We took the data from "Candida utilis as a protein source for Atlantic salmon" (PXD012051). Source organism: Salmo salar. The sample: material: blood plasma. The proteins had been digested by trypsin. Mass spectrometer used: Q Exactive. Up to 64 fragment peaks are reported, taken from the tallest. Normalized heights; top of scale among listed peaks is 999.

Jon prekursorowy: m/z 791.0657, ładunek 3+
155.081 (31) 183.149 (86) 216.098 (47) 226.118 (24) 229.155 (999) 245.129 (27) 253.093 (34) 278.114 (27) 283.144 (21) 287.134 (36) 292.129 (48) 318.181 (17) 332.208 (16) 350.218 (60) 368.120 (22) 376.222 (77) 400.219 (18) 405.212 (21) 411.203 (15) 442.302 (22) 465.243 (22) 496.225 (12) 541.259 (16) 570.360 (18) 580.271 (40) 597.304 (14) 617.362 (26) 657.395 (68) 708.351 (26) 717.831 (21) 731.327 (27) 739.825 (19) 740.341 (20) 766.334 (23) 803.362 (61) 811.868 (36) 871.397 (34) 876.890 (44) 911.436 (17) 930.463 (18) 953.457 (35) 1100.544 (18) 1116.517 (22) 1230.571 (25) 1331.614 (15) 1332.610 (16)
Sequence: LVHDDKMNYNTFSGFLLFPI
How sure: 99%
Not ruled out: none in contention
Chemical formula: C112H163N25O30S
Monoisotopic mass: 2370.1718 Da
Mass error: +1.4 ppm
Intensity explained: 75%
Bonds covered: 10 of 19
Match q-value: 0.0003
Organism: Salmo salar
Residues the ladder does not order: L1-H3, K6-N8, F12-G14, F15-L17, P19-I20
Ions assigned: {"y2": 229.155, "y3": 376.222, "b3": 350.218, "b4": 465.243, "b5": 580.271, "b8": 953.457, "b9": 1116.517, "b10": 1230.571, "b11": 1331.614, "b14++": 811.868, "b3-H2O": 332.208, "b7-H2O++": 411.203, "b12-NH3++": 731.327, "b14-NH3++": 803.362, "b15-NH3++": 876.890, "int(NT)": 216.098, "int(FP)": 245.129, "int(HD)": 253.093, "int(NY)": 278.114, "int(FSG)": 292.129, "int(GFL)": 318.181, "int(HDD)": 368.120, "int(SGFL)": 405.212, "b11 isotope": 1332.610}